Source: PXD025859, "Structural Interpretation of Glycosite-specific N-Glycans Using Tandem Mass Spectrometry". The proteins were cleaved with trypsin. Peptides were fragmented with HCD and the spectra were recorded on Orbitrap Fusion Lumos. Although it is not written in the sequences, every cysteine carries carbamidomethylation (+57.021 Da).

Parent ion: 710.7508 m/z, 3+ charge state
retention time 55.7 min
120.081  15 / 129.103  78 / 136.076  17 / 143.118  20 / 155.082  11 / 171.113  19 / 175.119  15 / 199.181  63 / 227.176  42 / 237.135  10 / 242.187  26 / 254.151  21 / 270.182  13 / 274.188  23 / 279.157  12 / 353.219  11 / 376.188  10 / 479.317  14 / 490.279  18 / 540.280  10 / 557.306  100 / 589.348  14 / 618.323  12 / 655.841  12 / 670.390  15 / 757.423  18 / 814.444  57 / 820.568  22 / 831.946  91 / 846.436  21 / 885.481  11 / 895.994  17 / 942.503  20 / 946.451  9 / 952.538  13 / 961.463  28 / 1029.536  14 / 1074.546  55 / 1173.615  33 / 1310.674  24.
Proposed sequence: LILKPGVVHVIDIDRGEEK - 99%
Theoretical neutral mass: 2129.2208 Da | Precursor mass error: +4.6 ppm | Share of listed intensity explained: 61% | Bonds covered: 9 of 18 | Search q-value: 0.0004 | Precursor neutral mass: 2129.231 Da | Cleavage: one end was not made by the enzyme | Order taken from the database: P5-V8, I13-D14, R15-K19
Peak identities:
* 618.323 = y5
* 846.436 = y7
* 961.463 = y8
* 1074.546 = y9
* 1173.615 = y10
* 1310.674 = y11
* 655.841 = y11++
* 831.946 = y15++
* 895.994 = y16++
* 952.538 = y17++
* 227.176 = b2
* 820.568 = b8
* 479.317 = b9++
* 129.103 = y1-H2O
* 199.181 = a2
* 155.082 = int(PG)
* 237.135 = int(VH)
* 242.187 = int(LK)
* 254.151 = int(PGV)
* 353.219 = int(PGVV)
* 490.279 = int(PGVVH)
* 589.348 = int(PGVVHV)